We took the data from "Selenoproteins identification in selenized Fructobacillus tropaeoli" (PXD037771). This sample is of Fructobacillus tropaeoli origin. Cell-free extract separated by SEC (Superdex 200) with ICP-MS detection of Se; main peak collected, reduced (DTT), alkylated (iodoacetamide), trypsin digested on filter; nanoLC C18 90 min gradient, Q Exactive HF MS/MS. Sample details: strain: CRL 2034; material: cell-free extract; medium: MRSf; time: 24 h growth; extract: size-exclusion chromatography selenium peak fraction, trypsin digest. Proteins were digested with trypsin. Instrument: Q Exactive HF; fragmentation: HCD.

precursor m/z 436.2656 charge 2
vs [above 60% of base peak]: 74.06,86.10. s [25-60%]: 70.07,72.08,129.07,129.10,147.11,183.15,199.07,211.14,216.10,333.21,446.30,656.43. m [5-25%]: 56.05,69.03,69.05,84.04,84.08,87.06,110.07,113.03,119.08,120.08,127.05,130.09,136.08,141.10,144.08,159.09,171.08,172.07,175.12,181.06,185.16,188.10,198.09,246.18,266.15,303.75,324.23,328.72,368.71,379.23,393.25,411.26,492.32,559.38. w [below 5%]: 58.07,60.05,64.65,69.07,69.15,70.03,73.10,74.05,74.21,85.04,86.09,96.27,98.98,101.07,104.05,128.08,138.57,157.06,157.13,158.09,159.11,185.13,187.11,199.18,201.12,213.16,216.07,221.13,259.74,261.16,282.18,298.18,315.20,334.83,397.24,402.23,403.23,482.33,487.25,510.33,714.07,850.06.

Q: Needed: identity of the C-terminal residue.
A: Lysine, symbol K.

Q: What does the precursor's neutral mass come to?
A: 870.517 Da [(m/z − 1.00728) × 2].

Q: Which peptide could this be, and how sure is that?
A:
* TNPLISVK	confident, 99%

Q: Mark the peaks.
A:
* 147.11 = y(1)
* 246.18 = y(2)
* 333.21 = y(3)
* 446.30 = y(4)
* 559.38 = y(5)
* 656.43 = y(6)
* 328.72 = y(6)++
* 216.10 = b(2)
* 129.10 = y(1)-H2O
* 130.09 = y(1)-NH3
* 315.20 = y(3)-H2O
* 198.09 = b(2)-H2O
* 199.07 = b(2)-NH3
* 74.06 = a(1)
* 188.10 = a(2)
* 159.11 = internal SV-CO
* 183.15 = internal PL-CO
* 187.11 = internal SV
* 201.12 = internal IS
* 211.14 = internal PL
* 324.23 = internal PLI
* 411.26 = internal PLIS
* 510.33 = internal PLISV
* 60.05 = immonium S
* 70.07 = immonium P
* 72.08 = immonium V
* 84.08 = immonium K-NH3
* 86.10 = immonium L/I
* 87.06 = immonium N

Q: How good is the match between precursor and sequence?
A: Error -0.9 ppm vs. calculated m/z 436.2660.